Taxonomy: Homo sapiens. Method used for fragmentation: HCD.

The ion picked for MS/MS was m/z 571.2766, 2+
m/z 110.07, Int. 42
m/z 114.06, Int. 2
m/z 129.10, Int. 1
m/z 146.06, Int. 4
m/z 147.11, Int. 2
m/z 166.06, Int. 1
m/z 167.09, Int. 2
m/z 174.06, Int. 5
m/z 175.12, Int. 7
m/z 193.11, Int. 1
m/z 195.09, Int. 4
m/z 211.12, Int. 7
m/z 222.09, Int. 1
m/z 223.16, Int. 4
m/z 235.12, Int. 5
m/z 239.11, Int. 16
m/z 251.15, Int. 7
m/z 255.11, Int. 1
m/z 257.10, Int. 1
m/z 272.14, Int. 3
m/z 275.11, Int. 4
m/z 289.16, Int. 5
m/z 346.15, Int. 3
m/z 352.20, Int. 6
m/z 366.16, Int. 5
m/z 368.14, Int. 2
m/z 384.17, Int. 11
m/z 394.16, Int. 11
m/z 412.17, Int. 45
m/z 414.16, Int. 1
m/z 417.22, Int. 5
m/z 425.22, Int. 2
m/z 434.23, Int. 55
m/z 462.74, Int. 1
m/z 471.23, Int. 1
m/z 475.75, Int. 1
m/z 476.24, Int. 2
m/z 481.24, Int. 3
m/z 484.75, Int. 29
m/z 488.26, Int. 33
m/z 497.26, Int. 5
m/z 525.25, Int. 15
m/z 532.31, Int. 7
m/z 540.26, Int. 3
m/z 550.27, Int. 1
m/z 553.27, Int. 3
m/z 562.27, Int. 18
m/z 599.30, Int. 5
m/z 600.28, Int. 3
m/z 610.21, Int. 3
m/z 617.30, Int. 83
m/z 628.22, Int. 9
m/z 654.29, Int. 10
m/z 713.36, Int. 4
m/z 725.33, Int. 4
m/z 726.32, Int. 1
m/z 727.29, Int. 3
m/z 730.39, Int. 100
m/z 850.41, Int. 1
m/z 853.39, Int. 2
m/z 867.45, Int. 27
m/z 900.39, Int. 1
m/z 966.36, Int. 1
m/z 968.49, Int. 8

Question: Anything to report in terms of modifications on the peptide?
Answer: Yes, it has acetylation on the N-terminus.

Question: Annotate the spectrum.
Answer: 175.12 y1 +R, 289.16 y2 +N, 417.22 y3 +Q, 488.26 y4 +A, 617.30 y5 +E, 730.39 y6 +L, 867.45 y7 +H, 434.23 y7 2+, 968.49 y8 +T, 484.75 y8 2+, 174.06 b1 +[+42.0106]-M, 275.11 b2 +T, 412.17 b3 +H, 525.25 b4 +L, 654.29 b5 +E, 725.33 b6 +A, 853.39 b7 +Q, 272.14 y2-NH3, 471.23 y4-NH3, 599.30 y5-H2O, 600.28 y5-NH3, 713.36 y6-NH3, 850.41 y7-NH3, 425.22 y7-H2O 2+, 475.75 y8-H2O 2+, 476.24 y8-NH3 2+, 257.10 b2-H2O, 394.16 b3-H2O, 146.06 a1, 384.17 a3, 497.26 a4, 562.27 p-H2O 2+, 211.12 internal TH-CO, 223.16 internal HL-CO, 239.11 internal TH, 251.15 internal HL, 352.20 internal THL, 110.07 imm(H)

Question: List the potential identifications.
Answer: [+42.0106]-MTHLEAQNR - 0.99

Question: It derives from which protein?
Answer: PDZ and LIM domain protein 1 (PDLIM1, O00151), residues 61 to 69; the same sequence is also encoded elsewhere (other genes: 1).

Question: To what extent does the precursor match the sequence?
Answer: The expected m/z is 571.2746, making the error +3.5 ppm.